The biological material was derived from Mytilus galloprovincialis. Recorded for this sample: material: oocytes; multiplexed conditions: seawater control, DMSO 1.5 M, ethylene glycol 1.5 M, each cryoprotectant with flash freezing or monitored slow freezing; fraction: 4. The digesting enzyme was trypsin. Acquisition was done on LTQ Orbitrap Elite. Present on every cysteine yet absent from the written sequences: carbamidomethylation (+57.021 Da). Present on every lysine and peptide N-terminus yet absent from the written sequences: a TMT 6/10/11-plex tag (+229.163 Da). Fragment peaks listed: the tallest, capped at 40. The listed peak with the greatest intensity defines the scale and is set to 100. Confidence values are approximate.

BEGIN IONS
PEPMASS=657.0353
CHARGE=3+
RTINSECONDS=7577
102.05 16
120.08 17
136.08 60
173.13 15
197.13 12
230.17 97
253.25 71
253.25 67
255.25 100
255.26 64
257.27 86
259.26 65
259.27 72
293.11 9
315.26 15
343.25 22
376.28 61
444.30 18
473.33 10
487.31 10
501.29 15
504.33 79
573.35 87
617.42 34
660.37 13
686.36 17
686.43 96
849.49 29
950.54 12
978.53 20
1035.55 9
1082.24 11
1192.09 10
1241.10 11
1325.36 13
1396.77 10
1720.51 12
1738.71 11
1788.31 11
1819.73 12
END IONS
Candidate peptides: {"ITEIYEGTSEIQK": 0.99}
Mods: only the fixed ones
Order not fixed by the main ion series: T8-E10
Ion assignments:
* 376.28 = y1
* 504.33 = y2
* 617.42 = y3
* 343.25 = b1
* 444.30 = b2
* 573.35 = b3
* 686.43 = b4
* 849.49 = b5
* 978.53 = b6
* 1035.55 = b7
* 487.31 = y2-NH3
* 315.26 = a1
* 950.54 = a6
* 102.05 = immonium E
* 136.08 = immonium Y
* 230.17 = intact tag